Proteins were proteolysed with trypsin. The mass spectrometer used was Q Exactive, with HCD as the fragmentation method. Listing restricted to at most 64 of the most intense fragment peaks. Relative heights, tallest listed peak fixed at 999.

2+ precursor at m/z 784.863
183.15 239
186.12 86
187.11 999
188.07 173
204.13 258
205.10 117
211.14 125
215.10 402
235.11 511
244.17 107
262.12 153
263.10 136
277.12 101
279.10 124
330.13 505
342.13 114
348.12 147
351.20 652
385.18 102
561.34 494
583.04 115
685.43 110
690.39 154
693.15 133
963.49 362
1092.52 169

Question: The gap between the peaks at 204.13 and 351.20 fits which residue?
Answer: The peaks are 147.07 apart, matching phenylalanine (F) with residue mass 147.07.

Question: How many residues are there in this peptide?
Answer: 14 residues.

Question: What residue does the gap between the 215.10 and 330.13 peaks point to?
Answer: A residue mass of 115.03, that of aspartate (D), matches the observed gap of 115.03.

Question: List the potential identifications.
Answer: DVDFEGTDEPIFGK [99%]

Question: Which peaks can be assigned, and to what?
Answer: 204.13 y2, 351.20 y3, 561.34 y5, 690.39 y6, 963.49 y9, 1092.52 y10, 215.10 b2, 330.13 b3, 186.12 y2-H2O, 187.11 a2, 183.15 int. PI-CO, 205.10 int. FG, 211.14 int. PI, 235.11 int. DF-CO, 263.10 int. DF, 277.12 int. FE, 342.13 int. DEP

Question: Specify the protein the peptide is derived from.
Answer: Exosome RNA helicase MTR4 (MTREX, P42285), residues 65 to 78.

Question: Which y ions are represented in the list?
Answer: y2, y3, y5, y6, y9 and y10.

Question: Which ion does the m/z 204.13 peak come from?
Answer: The peak at m/z 204.13 is y2: the last 2 residues (GK), charge 1+.

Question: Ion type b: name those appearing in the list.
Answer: b2 and b3.